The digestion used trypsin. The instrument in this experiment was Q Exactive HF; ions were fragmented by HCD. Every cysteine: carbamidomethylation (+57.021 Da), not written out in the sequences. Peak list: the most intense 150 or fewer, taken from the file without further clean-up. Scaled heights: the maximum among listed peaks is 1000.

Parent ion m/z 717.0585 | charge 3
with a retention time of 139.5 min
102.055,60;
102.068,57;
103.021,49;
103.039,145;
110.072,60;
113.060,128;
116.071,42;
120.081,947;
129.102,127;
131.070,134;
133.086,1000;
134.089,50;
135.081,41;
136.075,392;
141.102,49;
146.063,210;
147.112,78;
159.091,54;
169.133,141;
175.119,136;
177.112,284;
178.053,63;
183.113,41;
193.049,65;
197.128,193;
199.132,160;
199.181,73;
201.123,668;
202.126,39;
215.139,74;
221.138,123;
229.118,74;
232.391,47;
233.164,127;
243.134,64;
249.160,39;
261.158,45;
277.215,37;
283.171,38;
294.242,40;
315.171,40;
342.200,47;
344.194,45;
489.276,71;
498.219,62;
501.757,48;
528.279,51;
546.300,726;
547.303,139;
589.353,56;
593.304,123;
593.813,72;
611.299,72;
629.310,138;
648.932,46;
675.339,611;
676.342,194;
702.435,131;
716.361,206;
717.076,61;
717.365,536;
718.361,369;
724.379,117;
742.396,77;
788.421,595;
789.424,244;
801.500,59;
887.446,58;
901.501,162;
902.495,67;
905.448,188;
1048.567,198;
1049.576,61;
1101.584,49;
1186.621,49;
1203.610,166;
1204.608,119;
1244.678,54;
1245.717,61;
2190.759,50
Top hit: LTADDLIYPVFILEGTNVR 99%
PTMs: none; Theoretical neutral mass: 2148.1467 Da; Share of listed intensity explained: 55%; Cleavages seen: 11 of 18; Measured neutral mass: 2148.154 Da; Residues whose order the peaks leave open: L1-T2, A3-L6, P9-V10, T16-V18
Assignments: immonium E = 102.055 | immonium F = 120.081 | immonium Y = 136.075 | y1 = 175.119 | b2-H2O = 197.128 | int DL-CO = 201.123 | int DL-CO isotope = 202.126 | b2 = 215.139 | int DL = 229.118 | int FI-CO = 233.164 | int LE = 243.134 | int FI = 261.158 | int DLI = 342.200 | int PVF = 344.194 | y4 = 489.276 | b5-H2O = 498.219 | y5-H2O = 528.279 | y5 = 546.300 | y5 isotope = 547.303 | b6-H2O = 611.299 | b6 = 629.310 | y6 = 675.339 | y6 isotope = 676.342 | b7-H2O = 724.379 | b7 = 742.396 | y7 = 788.421 | y7 isotope = 789.424 | b8-H2O = 887.446 | y8 = 901.501 | b8 = 905.448 | y9 = 1048.567 | y9 isotope = 1049.576 | b10 = 1101.584 | y11 = 1244.678